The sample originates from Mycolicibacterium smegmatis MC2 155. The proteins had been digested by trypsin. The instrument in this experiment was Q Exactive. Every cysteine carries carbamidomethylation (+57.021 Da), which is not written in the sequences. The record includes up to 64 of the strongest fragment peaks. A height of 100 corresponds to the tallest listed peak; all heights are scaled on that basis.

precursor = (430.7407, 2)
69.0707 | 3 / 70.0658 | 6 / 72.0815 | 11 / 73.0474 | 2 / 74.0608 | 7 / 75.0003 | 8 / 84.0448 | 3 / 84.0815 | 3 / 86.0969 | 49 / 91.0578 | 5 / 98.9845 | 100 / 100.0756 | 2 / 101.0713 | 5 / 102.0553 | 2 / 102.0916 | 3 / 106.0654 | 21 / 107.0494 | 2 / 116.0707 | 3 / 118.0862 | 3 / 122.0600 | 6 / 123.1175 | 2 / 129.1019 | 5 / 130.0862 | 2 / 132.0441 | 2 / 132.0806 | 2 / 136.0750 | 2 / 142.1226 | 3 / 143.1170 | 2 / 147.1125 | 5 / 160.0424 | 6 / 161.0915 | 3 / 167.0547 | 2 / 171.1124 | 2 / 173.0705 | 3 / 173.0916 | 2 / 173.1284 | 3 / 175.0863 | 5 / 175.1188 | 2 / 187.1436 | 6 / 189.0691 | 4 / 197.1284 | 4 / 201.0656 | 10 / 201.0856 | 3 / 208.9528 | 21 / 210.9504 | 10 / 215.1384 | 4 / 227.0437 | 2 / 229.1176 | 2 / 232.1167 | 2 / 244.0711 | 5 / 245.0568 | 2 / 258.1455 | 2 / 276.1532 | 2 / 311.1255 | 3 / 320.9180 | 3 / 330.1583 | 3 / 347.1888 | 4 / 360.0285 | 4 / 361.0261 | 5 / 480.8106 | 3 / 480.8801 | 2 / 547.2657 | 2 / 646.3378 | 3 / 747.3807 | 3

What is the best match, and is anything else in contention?
1. ITVAEAEK | 99%

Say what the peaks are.
147.1125 = y1; 276.1532 = y2; 347.1888 = y3; 547.2657 = y5; 646.3378 = y6; 747.3807 = y7; 215.1384 = b2; 129.1019 = y1-H2O; 130.0862 = y1-NH3; 258.1455 = y2-H2O; 330.1583 = y3-NH3; 197.1284 = b2-H2O; 187.1436 = a2; 72.0815 = imm V; 74.0608 = imm T; 84.0448 = imm E-H2O; 84.0815 = imm K-NH3; 86.0969 = imm L/I; 102.0553 = imm E

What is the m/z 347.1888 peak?
Ion: y3. m/z: 347.1888. Corresponds to the last 3 residues (AEK), charge 1+.

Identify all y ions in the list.
y1, y2, y3, y5, y6 and y7.

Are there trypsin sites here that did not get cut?
Missed cleavages: none.

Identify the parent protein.
3-oxoacid CoA-transferase, A subunit (scoA, I7F9T4), residues 204 to 211.